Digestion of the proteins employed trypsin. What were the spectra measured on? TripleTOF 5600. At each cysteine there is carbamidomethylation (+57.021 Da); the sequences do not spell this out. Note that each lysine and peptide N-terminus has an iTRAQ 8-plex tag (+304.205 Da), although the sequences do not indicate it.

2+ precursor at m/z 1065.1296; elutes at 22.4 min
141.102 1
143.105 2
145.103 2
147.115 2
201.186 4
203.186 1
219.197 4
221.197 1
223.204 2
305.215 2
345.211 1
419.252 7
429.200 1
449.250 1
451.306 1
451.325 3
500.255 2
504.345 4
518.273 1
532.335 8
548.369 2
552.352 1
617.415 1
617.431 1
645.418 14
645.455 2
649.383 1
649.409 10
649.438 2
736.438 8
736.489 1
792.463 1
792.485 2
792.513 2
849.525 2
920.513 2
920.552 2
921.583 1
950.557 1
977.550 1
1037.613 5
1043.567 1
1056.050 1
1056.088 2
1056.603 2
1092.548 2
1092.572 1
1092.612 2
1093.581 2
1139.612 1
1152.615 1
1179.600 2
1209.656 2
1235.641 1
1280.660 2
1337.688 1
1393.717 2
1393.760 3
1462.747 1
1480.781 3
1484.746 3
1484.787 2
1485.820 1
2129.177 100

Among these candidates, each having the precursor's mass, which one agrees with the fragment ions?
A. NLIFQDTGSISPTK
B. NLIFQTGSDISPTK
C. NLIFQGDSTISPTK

Option C, NLIFQGDSTISPTK.

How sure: confident
Interpreted peaks: 419.252 is b1; 451.325 is y1; 504.345 is a2; 532.335 is b2; 552.352 is y2; 617.431 is a3; 645.418 is b3; 649.409 is y3; 736.438 is y4; 792.485 is b4; 849.525 is y5; 920.552 is b5; 950.557 is y6; 977.550 is b6; 1037.613 is y7; 1056.088 is parent-H2O 2+; 1056.603 is parent-NH3 2+; 1092.612 is b7; 1152.615 is y8; 1179.600 is b8; 1209.656 is y9; 1280.660 is b9; 1337.688 is y10; 1393.760 is b10; 1462.747 is b11-H2O; 1480.781 is b11; 1484.787 is y11; 2129.177 is parent